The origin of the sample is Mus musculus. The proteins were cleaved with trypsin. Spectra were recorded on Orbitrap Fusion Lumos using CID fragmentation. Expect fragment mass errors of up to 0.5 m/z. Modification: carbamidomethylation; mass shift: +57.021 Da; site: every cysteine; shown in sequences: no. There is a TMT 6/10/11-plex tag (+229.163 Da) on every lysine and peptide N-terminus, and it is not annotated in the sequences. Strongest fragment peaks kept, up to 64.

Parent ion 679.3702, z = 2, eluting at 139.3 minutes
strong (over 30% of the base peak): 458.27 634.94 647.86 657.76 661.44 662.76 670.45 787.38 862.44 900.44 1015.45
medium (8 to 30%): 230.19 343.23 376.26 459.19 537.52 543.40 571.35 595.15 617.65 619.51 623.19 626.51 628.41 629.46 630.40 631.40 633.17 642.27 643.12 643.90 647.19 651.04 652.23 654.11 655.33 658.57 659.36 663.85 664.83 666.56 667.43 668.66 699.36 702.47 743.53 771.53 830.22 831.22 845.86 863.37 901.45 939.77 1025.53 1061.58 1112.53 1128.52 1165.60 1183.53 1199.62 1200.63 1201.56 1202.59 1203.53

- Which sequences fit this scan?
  {"LDLGAYYSAR": "firm, 99%"}

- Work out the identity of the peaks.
  - y5, 659.36
- y7, 787.38
- y8, 900.44
- y9, 1015.45
- b1, 343.23
- b2, 458.27
- b3, 571.35
- b4, 628.41
- b5, 699.36
- b6, 862.44
- b7, 1025.53
- b8, 1112.53
- b9, 1183.53
- y5-NH3, 642.27
- b9-H2O, 1165.60
- a3, 543.40
- parent-H2O++, 670.45
- b2 M+1, 459.19
- b6 M+1, 863.37
- y8 M+1, 901.45

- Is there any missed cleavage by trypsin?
  No, none.

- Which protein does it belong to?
  NADH dehydrogenase [ubiquinone] 1 beta subcomplex subunit 10 (Ndufb10, Q9DCS9), residues 144 to 153.